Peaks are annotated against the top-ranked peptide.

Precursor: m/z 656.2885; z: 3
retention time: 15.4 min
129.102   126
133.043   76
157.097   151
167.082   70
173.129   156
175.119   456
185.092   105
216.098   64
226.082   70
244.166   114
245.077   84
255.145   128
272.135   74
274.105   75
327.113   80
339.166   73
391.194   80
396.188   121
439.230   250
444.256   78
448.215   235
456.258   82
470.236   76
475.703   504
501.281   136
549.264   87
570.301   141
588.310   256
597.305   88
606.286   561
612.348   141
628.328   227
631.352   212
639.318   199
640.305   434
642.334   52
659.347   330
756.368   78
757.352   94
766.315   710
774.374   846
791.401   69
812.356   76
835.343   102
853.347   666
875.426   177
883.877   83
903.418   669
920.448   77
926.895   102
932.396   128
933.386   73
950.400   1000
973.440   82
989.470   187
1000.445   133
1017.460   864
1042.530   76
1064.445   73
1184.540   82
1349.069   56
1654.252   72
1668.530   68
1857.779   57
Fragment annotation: [(175.119, "y1 +R"), (391.194, "y3 +SE"), (448.215, "y4 +G"), (549.264, "y5 +T"), (606.286, "y6 +G"), (766.315, "y7 +C[Carbamidomethyl]"), (853.347, "y8 +S"), (950.400, "y9 +P"), (475.703, "y9^2"), (1064.445, "y10 +N"), (444.256, "b4"), (501.281, "b5 +G"), (588.310, "b6 +S"), (659.347, "b7 +A"), (774.374, "b8 +D"), (903.418, "b9 +E"), (1017.460, "b10 +N"), (216.098, "y4-NH3^2"), (835.343, "y8-H2O"), (932.396, "y9-H2O"), (570.301, "b6-H2O"), (756.368, "b8-H2O"), (757.352, "b8-NH3"), (631.352, "a7"), (875.426, "a9"), (989.470, "a10"), (157.097, "internal PS-CO"), (167.082, "internal PS-H2O"), (185.092, "internal PS"), (245.077, "internal DE"), (274.105, "internal SAD"), (133.043, "C(cam) immonium")]
Best candidate: RSLSGSADENPSC[Carbamidomethyl]GTGSER
Reliability: 0.99
Mods: carbamidomethylation on C13 | Formula: C74H123N27O34S | Precursor mass error: -0.5 ppm | Backbone bonds with an ion: 14 of 18 | Protein: EZH inhibitory protein (EZHIP, Q86X51) | Location: 360-378 | Precursor neutral mass: 1965.844 Da | Order not shown by the fragments: R1-S4, S17-E18

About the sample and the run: This one is from Homo sapiens. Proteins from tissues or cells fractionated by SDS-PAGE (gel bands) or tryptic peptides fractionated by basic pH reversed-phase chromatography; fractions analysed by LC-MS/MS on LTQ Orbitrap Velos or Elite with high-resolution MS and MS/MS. Conditions of this sample: clinical group: histologically normal; time: fetal; material: ovary; extract: basic reversed-phase peptide fractionation; method: basic reversed-phase fractionation, LTQ Orbitrap Elite; fraction: 07. Digestion of the proteins employed trypsin. Ions fragmented via HCD.